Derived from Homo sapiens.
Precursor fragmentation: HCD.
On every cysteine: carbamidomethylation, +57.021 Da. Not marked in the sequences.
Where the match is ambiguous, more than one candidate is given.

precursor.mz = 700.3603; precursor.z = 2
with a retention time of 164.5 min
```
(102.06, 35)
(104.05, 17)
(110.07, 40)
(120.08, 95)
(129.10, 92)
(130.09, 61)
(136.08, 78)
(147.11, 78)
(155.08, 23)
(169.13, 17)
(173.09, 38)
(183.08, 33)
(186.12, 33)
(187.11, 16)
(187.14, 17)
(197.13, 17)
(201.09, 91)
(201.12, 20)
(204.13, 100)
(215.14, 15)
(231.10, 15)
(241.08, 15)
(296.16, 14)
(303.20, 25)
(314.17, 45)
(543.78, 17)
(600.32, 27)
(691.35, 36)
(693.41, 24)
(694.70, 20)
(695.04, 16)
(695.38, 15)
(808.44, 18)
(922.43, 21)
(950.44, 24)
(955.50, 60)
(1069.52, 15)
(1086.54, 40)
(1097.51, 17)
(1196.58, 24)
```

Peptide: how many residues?
12 residues in total.

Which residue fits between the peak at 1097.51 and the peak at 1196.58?
That is a gap of 99.07, so it matches valine (V) (residue mass 99.07).

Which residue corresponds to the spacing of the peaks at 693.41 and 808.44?
Taking the difference yields 115.03, in agreement with aspartate (D), residue mass 115.03.

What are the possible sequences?
EALMFDRSFVGK (almost certain)

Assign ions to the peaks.
102.06 = a1, 104.05 = immonium M, 120.08 = immonium F, 129.10 = y1-H2O, 130.09 = y1-NH3, 147.11 = y1, 173.09 = a2, 183.08 = b2-H2O, 186.12 = y2-H2O, 187.11 = y2-NH3, 201.09 = b2, 204.13 = y2, 296.16 = b3-H2O, 303.20 = y3, 314.17 = b3, 543.78 = y9 2+, 600.32 = y10 2+, 691.35 = prec-H2O 2+, 693.41 = y6, 808.44 = y7, 950.44 = b8, 955.50 = y8, 1069.52 = y9-NH3, 1086.54 = y9, 1097.51 = b9, 1196.58 = b10

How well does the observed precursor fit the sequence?
The computed m/z is 700.3556; the error is therefore +6.8 ppm.